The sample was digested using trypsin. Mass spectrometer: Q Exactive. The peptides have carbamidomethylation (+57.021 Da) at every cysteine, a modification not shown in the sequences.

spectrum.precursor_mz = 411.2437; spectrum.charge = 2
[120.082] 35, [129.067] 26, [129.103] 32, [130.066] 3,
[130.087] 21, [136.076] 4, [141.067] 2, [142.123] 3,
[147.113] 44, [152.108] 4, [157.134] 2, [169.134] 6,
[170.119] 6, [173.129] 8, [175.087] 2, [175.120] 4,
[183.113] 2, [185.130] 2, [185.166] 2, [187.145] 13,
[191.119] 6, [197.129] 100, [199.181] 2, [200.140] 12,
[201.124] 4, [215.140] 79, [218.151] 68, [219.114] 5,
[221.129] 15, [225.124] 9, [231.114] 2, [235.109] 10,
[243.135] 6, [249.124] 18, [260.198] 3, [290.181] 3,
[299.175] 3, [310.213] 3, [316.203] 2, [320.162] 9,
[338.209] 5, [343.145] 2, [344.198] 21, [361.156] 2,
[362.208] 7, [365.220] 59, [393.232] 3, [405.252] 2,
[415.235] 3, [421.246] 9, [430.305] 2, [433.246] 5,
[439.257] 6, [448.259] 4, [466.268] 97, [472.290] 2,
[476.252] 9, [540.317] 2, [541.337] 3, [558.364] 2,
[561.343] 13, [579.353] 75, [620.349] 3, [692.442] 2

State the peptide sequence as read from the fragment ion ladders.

The precursor is at m/z 411.2437, its charge is 2+, and its neutral mass is 820.473 Da.

Reading the y ions from the C-terminus, with water plus a proton (19.018) as the start:
y1 147.113: +128.095 = K
y2 218.151: +71.038 = A
y3 365.220: +147.069 = F
y4 466.268: +101.048 = T
y5 579.353: +113.085 = L/I
y6 692.442: +113.089 = L/I
Final y -> MH+: 129.04 = E

Answer: the peptide is EILTFAK, with calculated mass 820.469 Da. The ladders do not distinguish L from I.

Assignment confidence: 99%
What each peak is: 147.11 y1, 218.15 y2, 365.22 y3, 466.27 y4, 579.35 y5, 290.18 y5^2, 692.44 y6, 243.14 b2, 129.10 y1-H2O, 130.09 y1-NH3, 200.14 y2-H2O, 201.12 y2-NH3, 448.26 y4-H2O, 561.34 y5-H2O, 225.12 b2-H2O, 338.21 b3-H2O, 439.26 b4-H2O, 215.14 a2, 191.12 int(FA-CO), 219.11 int(FA), 221.13 int(TF-CO), 231.11 int(TF-H2O), 249.12 int(TF), 320.16 int(TFA), 344.20 int(LTF-H2O), 362.21 int(LTF), 433.25 int(LTFA), 120.08 immonium F